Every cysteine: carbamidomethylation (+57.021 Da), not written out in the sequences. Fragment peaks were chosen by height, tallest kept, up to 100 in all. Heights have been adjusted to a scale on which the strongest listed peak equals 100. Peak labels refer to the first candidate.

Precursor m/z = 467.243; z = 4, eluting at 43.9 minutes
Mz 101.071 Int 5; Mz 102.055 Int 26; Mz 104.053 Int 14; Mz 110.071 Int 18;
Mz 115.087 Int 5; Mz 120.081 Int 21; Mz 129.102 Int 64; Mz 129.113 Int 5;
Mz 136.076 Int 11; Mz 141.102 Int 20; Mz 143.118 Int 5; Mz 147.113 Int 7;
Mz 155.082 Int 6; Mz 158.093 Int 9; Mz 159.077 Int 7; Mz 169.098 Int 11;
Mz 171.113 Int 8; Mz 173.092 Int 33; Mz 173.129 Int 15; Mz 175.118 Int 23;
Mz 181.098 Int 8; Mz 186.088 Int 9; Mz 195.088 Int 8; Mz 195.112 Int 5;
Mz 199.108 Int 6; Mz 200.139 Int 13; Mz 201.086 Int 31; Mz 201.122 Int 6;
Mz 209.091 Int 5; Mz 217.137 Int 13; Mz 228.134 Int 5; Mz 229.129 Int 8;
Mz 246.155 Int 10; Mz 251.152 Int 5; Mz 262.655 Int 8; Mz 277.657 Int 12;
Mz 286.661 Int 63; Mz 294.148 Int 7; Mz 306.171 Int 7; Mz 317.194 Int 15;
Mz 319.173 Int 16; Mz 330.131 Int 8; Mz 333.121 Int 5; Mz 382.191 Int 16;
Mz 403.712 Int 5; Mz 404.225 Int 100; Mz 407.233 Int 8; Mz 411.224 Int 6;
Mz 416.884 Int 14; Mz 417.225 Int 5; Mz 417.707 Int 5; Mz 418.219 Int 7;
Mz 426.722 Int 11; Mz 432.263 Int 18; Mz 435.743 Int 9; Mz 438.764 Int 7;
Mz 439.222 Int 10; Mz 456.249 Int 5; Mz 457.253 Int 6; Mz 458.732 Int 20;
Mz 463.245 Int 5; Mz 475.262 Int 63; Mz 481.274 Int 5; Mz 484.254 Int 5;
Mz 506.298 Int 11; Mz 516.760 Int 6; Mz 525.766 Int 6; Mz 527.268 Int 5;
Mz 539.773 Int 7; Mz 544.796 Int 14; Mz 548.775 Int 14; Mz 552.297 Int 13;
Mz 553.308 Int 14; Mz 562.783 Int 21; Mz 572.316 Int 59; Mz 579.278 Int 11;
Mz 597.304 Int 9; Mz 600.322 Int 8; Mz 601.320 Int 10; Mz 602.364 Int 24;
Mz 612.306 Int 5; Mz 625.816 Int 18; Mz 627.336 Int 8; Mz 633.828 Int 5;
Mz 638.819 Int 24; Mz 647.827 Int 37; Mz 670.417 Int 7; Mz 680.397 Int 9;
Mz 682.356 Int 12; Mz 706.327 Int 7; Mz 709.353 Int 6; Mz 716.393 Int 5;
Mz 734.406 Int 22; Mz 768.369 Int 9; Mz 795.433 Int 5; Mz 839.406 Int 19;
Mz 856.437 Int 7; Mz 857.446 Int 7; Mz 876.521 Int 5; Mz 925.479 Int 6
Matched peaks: y1 = 175.118 | y2 = 246.155 | y3 = 317.194 | y4 = 404.225 | y5 = 475.262 | y6 = 572.316 | y6++ = 286.661 | b3 = 382.191 | b5 = 552.297 | b7 = 768.369 | b8 = 839.406 | b9++ = 484.254 | b10++ = 548.775 | b11++ = 597.304 | b12++ = 647.827 | y1-NH3 = 158.093 | y2-NH3 = 229.129 | y5-H2O = 457.253 | y6-H2O++ = 277.657 | b10-H2O++ = 539.773 | b12-H2O++ = 638.819 | a2 = 217.137 | int. PA-CO = 141.102 | int. GL-CO = 143.118 | int. AS = 159.077 | int. PA = 169.098 | int. GL = 171.113 | int. LS-CO = 173.129 | int. PT-H2O = 181.098 | int. HG = 195.088 | int. PT = 199.108 | int. AK = 200.139 | int. LS = 201.122 | int. LH = 251.152 | imm. E = 102.055 | imm. M = 104.053 | imm. H = 110.071 | imm. R = 129.113
Peptide candidates: {"MLHGLSEAKEPTPASAAR": 0.99}
Modifications: none
Molecular formula: C79H132N24O26S
Matched intensity: 52%
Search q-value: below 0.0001
Order not fixed by the main ion series: M1-H3, G4-L5, S6-E7
Likely co-fragmented peptide: AEEVVLM[+15.9949]K (2+, m/z 467.75): y1 = 147.113 | b2 = 201.086 | y2 = 294.148 | b3 = 330.131 | y3 = 407.233 | y4 = 506.298 | y6 = 734.406

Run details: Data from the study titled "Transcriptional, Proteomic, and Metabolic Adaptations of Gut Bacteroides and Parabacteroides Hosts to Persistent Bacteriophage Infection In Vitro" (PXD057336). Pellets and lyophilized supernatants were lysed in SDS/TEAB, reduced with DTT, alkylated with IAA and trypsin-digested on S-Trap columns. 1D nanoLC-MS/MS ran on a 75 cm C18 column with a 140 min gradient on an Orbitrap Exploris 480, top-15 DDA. Protease used: trypsin. Data were collected with HCD fragmentation on Orbitrap Exploris 480.